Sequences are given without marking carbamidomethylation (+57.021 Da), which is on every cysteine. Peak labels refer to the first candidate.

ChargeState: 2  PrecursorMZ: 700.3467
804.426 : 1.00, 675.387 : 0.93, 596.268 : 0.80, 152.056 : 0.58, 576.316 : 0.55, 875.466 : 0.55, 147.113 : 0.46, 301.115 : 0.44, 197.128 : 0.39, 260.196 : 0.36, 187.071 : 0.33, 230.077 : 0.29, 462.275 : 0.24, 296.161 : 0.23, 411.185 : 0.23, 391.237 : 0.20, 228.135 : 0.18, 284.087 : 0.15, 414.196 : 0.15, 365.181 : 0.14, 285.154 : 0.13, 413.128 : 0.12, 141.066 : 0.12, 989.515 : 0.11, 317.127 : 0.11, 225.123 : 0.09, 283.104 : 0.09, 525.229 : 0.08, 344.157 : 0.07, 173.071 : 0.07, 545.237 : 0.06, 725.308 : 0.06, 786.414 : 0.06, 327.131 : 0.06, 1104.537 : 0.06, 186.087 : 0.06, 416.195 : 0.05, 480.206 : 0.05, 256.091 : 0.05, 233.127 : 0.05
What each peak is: 147.113: y1 +K, 260.196: y2 +I, 391.237: y3 +M, 462.275: y4 +A, 576.316: y5 +N, 675.387: y6 +V, 804.426: y7 +E, 875.466: y8 +A, 989.515: y9 +N, 1104.537: y10 +D, 225.123: b2 +(pyro)-QI, 296.161: b3 +A, 411.185: b4 +D, 525.229: b5 +N, 596.268: b6 +A, 725.308: b7 +E, 786.414: y7-18, 197.128: a2, 186.087: int. NA, 187.071: int. AD, 230.077: int. DN, 285.154: int. VNA, 301.115: int. ADN, 317.127: int. NAM, 414.196: int. IADN, 416.195: int. VNAM
Assignment: (pyro)-QIADNAEVNAMIK (firm, 99%)
Mods: cyclisation to pyroglutamate on the N-terminus | Chemical formula: C59H98N16O21S | Calculated mass: 1398.6813 Da | Bonds covered: 11 of 12 | Protein's organism: Caenorhabditis elegans | Observed mass: 1398.679 Da | Residues whose order the peaks leave open: Q1-I2

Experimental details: The sample was taken from Caenorhabditis elegans. Experimental condition: material: whole worm lysate, RNA bait pulldown; time: gravid adult; medium: NGM plates with E. coli HB101. Protease used: trypsin. MS used: Q Exactive. Fragments with a clear isotope pattern were recalculated as singly charged ions.